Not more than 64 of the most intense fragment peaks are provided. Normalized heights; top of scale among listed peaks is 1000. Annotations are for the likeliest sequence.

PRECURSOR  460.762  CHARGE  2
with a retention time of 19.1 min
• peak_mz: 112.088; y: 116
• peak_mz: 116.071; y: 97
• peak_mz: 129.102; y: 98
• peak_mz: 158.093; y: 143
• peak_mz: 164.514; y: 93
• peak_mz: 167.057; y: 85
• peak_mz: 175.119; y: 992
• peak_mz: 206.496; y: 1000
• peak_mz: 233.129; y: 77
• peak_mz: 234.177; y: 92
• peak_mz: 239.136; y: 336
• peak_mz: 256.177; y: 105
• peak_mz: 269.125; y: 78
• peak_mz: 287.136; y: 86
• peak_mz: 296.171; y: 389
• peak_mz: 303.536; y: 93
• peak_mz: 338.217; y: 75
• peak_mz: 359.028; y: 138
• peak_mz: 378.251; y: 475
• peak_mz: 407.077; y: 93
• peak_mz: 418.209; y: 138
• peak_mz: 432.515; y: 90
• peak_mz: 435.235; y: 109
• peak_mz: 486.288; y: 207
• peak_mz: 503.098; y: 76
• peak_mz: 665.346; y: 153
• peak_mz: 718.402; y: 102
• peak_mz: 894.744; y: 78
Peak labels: y1 +R at 175.12 | y3 +PY at 435.24 | y5 +VM at 665.35 | b2 +VR at 256.18 | b4 +VM at 486.29 | y1-NH3 at 158.09 | y3-NH3 at 418.21 | b3-NH3 at 338.22 | imm. R-NH3 at 112.09
Best match: VRVMPYR 0.90
Molecular formula: C41H69N13O9S
Share of listed intensity explained: 36%
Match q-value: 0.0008
Measured neutral mass: 919.509 Da

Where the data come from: The sample originates from Pyrococcus furiosus. The sample: material: His-tag affinity eluate from cell lysate; genotype: His-tagged rpoD (RNA polymerase subunit D); treatment: pulldown bait: His-tagged RNA polymerase; time: 12 hours growth; medium: half-strength SME with yeast extract, peptone, pyruvate; setting: 95 °C, anaerobic. Protease used: trypsin. Acquisition instrument: Q Exactive HF.